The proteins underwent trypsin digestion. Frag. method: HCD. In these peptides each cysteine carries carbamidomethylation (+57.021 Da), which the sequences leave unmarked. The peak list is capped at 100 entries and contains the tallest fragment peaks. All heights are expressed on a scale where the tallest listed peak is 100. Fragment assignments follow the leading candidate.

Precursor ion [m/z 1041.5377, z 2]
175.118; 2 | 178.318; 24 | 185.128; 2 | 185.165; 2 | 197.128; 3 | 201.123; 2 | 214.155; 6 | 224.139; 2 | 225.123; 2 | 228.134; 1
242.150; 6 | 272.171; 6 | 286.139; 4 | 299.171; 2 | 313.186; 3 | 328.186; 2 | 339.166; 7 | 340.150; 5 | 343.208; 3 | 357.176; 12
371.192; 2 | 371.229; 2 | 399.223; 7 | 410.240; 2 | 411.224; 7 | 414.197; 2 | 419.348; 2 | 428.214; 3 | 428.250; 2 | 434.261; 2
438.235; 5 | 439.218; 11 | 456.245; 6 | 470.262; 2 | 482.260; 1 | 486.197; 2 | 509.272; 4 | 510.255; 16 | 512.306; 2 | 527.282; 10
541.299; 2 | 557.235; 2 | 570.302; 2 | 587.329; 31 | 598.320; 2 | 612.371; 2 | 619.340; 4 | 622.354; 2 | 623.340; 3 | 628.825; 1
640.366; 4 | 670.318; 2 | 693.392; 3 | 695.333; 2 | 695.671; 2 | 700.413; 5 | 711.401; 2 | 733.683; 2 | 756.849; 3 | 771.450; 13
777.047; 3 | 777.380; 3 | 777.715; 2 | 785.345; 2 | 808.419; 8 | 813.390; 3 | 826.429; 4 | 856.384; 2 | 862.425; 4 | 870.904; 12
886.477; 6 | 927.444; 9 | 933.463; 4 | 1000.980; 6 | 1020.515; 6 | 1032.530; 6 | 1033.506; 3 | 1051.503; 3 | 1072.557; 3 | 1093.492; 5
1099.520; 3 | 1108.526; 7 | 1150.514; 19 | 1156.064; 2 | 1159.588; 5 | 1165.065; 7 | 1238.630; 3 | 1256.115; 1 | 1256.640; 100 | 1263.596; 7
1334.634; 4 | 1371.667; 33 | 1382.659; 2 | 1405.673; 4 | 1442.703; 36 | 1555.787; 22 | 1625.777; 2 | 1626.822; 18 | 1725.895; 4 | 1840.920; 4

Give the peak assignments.
y1: 175.12
y2: 272.17
y3: 343.21
y5: 587.33
y6: 700.41
y7: 771.45
y8: 886.48
y9: 1072.56
y10: 1159.59
y11: 1256.64
y11^2: 628.83
y12: 1371.67
y13: 1442.70
y14: 1555.79
y15: 1626.82
y16: 1725.90
y17: 1840.92
b2: 242.15
b3: 357.18
b4: 456.25
b5: 527.28
b6: 640.37
b7: 711.40
b8: 826.43
b13: 1382.66
y5-NH3: 570.30
y11-H2O: 1238.63
b2-H2O: 224.14
b2-NH3: 225.12
b3-H2O: 339.17
b3-NH3: 340.15
b4-H2O: 438.24
b4-NH3: 439.22
b5-H2O: 509.27
b5-NH3: 510.26
b6-H2O: 622.35
b6-NH3: 623.34
b7-H2O: 693.39
b8-H2O: 808.42
a2: 214.16
a4: 428.25
a6: 612.37
parent-H2O^2: 1032.53
internal AL: 185.13
internal DVA: 286.14
internal LDV: 328.19
internal ALAD: 371.19
internal LDVA: 399.22
internal DPSW: 486.20
internal PSWDA: 557.24
internal PSWDAL: 670.32

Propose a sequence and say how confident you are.
QLDVALADPSWDALPFAPR (prob. 0.99)

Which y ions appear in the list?
y1, y2, y3, y5, y6, y7, y8, y9, y10, y11, y12, y13, y14, y15, y16 and y17.